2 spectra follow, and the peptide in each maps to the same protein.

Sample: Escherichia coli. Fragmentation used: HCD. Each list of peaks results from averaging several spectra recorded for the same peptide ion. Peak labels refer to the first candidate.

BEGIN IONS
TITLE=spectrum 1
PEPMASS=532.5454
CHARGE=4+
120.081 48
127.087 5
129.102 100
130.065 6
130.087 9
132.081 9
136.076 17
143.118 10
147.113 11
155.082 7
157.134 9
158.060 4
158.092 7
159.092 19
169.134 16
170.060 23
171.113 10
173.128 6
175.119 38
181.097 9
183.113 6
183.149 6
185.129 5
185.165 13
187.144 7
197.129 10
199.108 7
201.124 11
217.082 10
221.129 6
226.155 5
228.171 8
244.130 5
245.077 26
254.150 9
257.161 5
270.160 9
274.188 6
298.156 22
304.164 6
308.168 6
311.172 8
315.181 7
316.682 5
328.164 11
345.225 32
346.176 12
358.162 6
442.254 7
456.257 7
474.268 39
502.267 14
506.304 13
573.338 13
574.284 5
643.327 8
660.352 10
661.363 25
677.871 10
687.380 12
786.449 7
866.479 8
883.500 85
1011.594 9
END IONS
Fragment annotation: 175.12 [y1], 274.19 [y2], 345.23 [y3], 474.27 [y4], 573.34 [y5], 687.38 [y6], 786.45 [y7], 883.50 [y8], 442.25 [y8²⁺], 1011.59 [y9], 506.30 [y9²⁺], 677.87 [y12²⁺], 315.18 [b2], 158.09 [b2²⁺], 660.35 [b5], 257.16 [y2-NH3], 456.26 [y4-H2O], 866.48 [y8-NH3], 298.16 [b2-NH3], 643.33 [b5-NH3], 143.12 [int(AV-CO)], 169.13 [int(PV-CO)], 171.11 [int(AV)], 181.10 [int(PT-H2O)], 197.13 [int(PV)], 199.11 [int(PT)], 217.08 [int(DE-CO)], 226.16 [int(KP)], 228.17 [int(VK)], 245.08 [int(DE)], 311.17 [int(PVN)], 328.16 [int(PTF-H2O)], 346.18 [int(PTF)], 358.16 [int(IDE)], 574.28 [int(PTFID)], 120.08 [F immonium], 159.09 [W immonium]
Match: WKPTFIDEVKPVNVEAVR
Conf.: 0.99

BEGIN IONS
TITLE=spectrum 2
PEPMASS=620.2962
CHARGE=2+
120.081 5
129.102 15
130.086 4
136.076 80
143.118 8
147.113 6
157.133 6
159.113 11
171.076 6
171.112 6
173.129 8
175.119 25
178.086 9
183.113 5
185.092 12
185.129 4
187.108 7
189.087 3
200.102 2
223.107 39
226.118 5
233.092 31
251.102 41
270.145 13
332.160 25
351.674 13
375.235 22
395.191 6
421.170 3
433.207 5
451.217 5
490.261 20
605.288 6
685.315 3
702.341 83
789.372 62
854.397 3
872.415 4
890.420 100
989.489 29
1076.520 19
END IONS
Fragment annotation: 175.12 [y1], 375.24 [y3], 490.26 [y4], 605.29 [y5], 702.34 [y6], 351.67 [y6²⁺], 789.37 [y7], 395.19 [y7²⁺], 890.42 [y8], 989.49 [y9], 1076.52 [y10], 251.10 [b2], 451.22 [b4], 685.32 [y6-NH3], 872.42 [y8-H2O], 233.09 [b2-H2O], 332.16 [b3-H2O], 433.21 [b4-H2O], 223.11 [a2], 159.11 [int(SV-CO)], 171.08 [int(TS-H2O)], 185.09 [int(SP)], 187.11 [int(SV)], 189.09 [int(TS)], 136.08 [Y immonium]
Match: YSVTSPDDSLR
Conf.: 0.99

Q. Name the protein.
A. Modulator of FtsH protease HflK (hflK, P0ABC7).

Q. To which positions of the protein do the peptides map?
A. WKPTFIDEVKPVNVEAVR (124-141), YSVTSPDDSLR (175-185).

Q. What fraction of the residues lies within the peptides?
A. Of the 419 residues in the protein, the peptides cover 29, or 7%.